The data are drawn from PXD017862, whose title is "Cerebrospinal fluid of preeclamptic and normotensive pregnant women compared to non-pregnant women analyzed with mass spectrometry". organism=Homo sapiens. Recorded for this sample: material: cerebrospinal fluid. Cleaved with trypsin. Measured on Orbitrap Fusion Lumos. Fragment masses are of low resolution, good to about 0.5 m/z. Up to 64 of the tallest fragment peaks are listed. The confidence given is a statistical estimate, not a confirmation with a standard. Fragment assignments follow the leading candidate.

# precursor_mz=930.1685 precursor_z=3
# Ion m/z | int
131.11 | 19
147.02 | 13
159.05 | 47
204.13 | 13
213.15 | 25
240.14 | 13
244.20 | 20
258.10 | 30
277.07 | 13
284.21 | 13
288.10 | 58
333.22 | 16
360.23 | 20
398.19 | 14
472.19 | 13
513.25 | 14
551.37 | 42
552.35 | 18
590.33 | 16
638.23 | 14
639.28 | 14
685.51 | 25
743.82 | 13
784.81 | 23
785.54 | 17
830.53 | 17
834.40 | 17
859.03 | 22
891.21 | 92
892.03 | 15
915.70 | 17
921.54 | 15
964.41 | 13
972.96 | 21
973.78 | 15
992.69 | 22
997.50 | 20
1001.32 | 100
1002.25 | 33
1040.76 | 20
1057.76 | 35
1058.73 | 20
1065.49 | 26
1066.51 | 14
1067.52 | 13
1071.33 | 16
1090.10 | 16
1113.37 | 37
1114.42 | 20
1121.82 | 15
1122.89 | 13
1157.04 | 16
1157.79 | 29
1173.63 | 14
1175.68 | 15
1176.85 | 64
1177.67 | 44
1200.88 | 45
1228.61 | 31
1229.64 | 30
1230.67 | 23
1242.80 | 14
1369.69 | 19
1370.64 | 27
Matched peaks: 147.02 (y1 +K), 244.20 (y2 +P), 551.37 (y5 +PPL), 921.54 (y8 +NKK), 992.69 (y9 +A), 1242.80 (y11 +HI), 743.82 (y13(2+) +GW), 891.21 (y16(2+) +PVV), 972.96 (y17(2+) +Y), 1001.32 (y18(2+) +G), 1057.76 (y19(2+) +L), 1121.82 (y20(2+) +Q), 1157.04 (y21(2+) +A), 1200.88 (y22(2+) +S), 258.10 (b3 +EGA), 240.14 (b3-H2O), 159.05 (immonium W), 552.35 (y5 isotope)
Match: EGAMSAQLGYPVVGWHIANKKPPLPK
Estimated confidence: confident, 99%
PTMs: none
Monoisotopic mass: 2787.4894 Da
Source protein: Dystroglycan 1 (DAG1, Q14118)
Protein positions: 283-308
Protein's organism: Homo sapiens
Measured neutral mass: 2787.484 Da